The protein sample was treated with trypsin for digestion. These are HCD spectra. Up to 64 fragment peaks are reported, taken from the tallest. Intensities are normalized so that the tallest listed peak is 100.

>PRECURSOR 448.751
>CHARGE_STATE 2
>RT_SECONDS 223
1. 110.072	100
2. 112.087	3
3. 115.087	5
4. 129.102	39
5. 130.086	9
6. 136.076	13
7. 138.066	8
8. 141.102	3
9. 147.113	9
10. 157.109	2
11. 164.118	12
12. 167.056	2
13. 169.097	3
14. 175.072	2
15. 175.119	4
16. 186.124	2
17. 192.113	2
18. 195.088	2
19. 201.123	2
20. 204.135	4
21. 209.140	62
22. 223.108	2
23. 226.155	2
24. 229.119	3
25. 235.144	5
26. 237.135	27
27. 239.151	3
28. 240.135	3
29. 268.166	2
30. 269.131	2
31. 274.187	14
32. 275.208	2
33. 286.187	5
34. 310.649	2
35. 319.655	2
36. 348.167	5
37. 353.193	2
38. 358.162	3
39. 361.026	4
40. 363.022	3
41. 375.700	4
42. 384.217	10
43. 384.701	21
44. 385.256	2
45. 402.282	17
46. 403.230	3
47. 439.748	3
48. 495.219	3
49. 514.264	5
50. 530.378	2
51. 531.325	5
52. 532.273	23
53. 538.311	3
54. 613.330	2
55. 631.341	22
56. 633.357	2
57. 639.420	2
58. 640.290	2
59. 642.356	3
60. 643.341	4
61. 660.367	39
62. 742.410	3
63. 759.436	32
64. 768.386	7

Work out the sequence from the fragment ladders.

Precursor: m/z 448.751; charge: 2+; neutral mass: 895.487 Da.

y series, C-terminal end first, starting from the mass of water plus a proton (19.018):
y1 147.113: +128.095 = K
y3 402.282: +255.169 = tentatively R + V, order unknown
y4 531.325: +129.043 = E
y5 660.367: +129.042 = E
y6 759.436: +99.069 = V
Subtracting the last y ion from MH+: 137.06 = H

Start at 1.007 (a proton) and follow the b series from the N-terminus:
b2 237.135: +236.128 = tentatively H + V, order unknown
b4 495.219: +258.084 = perhaps E + E
Interval from the last b ion to the full peptide (MH+ less H2O): 383.27 = a gap that this step does not resolve

Putting the steps together: HVEE<gap 255.169>K. This is not a full sequence.

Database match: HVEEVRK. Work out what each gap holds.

Gap 255.169 -> VR (255.170)
Whole peptide: calculated 895.488 Da, measured 895.487.

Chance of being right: 99%
Assigned peaks: 147.11 (y1 +K), 402.28 (y3 +VR), 531.33 (y4 +E), 660.37 (y5 +E), 759.44 (y6 +V), 237.14 (b2 +HV), 495.22 (b4 +EE), 375.70 (b6++ +VR), 129.10 (y1-H2O), 130.09 (y1-NH3), 286.19 (y2-NH3), 385.26 (y3-NH3), 642.36 (y5-H2O), 643.34 (y5-NH3), 742.41 (y6-NH3), 348.17 (b3-H2O), 209.14 (a2), 439.75 (prec-H2O++), 201.12 (internal-VE-CO), 229.12 (internal-VE), 358.16 (internal-VEE), 514.26 (internal-EEVR), 110.07 (H immonium), 112.09 (R-NH3 immonium)